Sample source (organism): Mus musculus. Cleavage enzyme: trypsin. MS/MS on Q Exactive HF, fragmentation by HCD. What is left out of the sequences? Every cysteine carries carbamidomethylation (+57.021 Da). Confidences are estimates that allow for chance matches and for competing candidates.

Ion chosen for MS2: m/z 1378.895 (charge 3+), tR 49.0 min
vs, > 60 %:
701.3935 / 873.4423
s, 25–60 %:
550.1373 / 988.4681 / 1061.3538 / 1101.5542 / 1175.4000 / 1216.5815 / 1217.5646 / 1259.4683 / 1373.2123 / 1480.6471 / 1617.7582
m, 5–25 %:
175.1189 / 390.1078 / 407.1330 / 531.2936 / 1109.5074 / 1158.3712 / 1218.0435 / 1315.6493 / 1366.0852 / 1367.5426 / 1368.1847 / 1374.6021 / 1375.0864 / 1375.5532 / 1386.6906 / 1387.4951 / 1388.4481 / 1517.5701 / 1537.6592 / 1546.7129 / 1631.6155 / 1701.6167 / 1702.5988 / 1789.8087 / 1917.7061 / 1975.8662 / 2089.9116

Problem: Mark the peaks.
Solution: y1 +R (175.1189) | y4 +LNE (531.2936) | y6 +GI (701.3935) | y8 +GD (873.4423) | y9 +D (988.4681) | y10 +I (1101.5542) | y11 +D (1216.5815) | y12 +V (1315.6493) | y13 +A (1386.6906) | y14 +C (1546.7129) | y15 +A (1617.7582) | y17 +GD (1789.8087) | y19 +GE (1975.8662) | y20 +N (2089.9116) | y21^2 +K (1109.5074) | y26^2 (1374.6021) | y28^2 +PD (1480.6471) | y29^2 +N (1537.6592) | b3 +CDN (390.1078) | b4 +C (550.1373) | b8 (1061.3538) | b9 +N (1175.4000) | b11 +PD (1387.4951) | b14 +QAD (1701.6167) | b22^2 (1259.4683) | b27^2 (1517.5701) | b29^2 +ID (1631.6155) | y26-NH3^2 (1366.0852) | b9-NH3 (1158.3712) | parent-NH3^3 (1373.2123)

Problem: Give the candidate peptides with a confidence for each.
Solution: CDNCPYNHNPDQADTDKNGEGDACAVDIDGDGILNER
ID confidence: almost certain

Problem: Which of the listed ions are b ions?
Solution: b3, b4, b8, b9, b11, b14, b22, b27 and b29.

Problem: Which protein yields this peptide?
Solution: Thrombospondin-1 (Thbs1, P35441), residues 774 to 810.

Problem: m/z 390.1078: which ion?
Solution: Ion: b3. m/z: 390.1078. Corresponds to the first 3 residues (CDN), charge 1+.